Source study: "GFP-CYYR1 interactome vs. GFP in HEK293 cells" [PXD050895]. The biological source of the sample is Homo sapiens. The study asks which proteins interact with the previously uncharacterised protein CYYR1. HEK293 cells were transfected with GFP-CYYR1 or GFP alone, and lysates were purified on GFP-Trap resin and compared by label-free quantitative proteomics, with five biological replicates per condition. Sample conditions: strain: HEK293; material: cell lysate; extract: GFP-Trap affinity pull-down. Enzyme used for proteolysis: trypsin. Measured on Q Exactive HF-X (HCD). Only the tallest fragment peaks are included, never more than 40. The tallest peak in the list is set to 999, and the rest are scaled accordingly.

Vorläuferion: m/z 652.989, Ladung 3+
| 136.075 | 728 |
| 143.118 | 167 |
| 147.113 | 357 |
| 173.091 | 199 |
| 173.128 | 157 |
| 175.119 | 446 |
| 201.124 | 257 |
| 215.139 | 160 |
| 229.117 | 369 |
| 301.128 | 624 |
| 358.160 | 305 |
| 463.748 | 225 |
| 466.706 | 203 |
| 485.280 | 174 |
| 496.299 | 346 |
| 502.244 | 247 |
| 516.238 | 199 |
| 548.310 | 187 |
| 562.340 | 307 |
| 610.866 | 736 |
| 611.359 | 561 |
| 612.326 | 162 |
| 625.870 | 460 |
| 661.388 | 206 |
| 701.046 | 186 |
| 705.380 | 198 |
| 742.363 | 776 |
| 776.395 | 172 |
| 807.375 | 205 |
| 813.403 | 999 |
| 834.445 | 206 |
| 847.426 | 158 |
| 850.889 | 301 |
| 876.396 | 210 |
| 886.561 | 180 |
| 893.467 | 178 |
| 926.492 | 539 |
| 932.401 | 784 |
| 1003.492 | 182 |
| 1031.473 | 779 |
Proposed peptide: SSSREQEAGVLAMDALHR
ID confidence: 90%
Monoisotopic mass: 1955.9483 Da
Explained intensity: 38%
Cleavages seen: 6 of 17
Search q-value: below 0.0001
From protein: TATA-binding protein-associated factor 172 (BTAF1, O14981)
Location: 1477-1494
Species: Homo sapiens
Matched peaks:
813.403	y7
932.401	b9
1031.473	b10
742.363	y6
926.492	y8
175.119	y1
496.299	y4
463.748	y8++
466.706	b9++
516.238	b10++